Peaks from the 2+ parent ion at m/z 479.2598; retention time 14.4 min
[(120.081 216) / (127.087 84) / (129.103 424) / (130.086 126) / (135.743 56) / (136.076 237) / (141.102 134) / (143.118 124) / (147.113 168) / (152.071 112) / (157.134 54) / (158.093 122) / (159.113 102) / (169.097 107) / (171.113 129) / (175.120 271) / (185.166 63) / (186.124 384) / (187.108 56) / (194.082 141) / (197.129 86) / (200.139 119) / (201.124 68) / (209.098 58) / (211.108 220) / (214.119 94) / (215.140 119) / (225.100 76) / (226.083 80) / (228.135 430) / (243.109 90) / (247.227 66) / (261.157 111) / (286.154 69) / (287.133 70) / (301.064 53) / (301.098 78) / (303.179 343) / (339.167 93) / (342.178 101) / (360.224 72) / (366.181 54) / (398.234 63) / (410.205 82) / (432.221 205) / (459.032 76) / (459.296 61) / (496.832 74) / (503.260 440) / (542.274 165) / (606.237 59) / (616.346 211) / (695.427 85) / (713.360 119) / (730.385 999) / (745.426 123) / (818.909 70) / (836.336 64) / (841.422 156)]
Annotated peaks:
ion	m/z
y1 +R	175.12
y3 +GA	303.18
y4 +E	432.22
y5 +A	503.26
y6 +L	616.35
y7 +N	730.39
b2 +VQ	228.14
b3 +N	342.18
y1-NH3	158.09
y3-NH3	286.15
y7-NH3	713.36
y8-NH3	841.42
b2-NH3	211.11
a2	200.14
QN internal	243.11
Peptide matches:
* VQNLAEGAR: 0.99
Modified residues: none; Calculated monoisotopic mass: 956.5039 Da; Precursor mass error: +1.2 ppm; Matched intensity: 45%; Bond coverage: 6 of 8; Neutral mass: 956.505 Da; Order taken from the database: V1-Q2, G7-A8

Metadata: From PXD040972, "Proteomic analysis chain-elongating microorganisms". Proteolytic enzyme: trypsin. Acquisition: HCD on Q Exactive.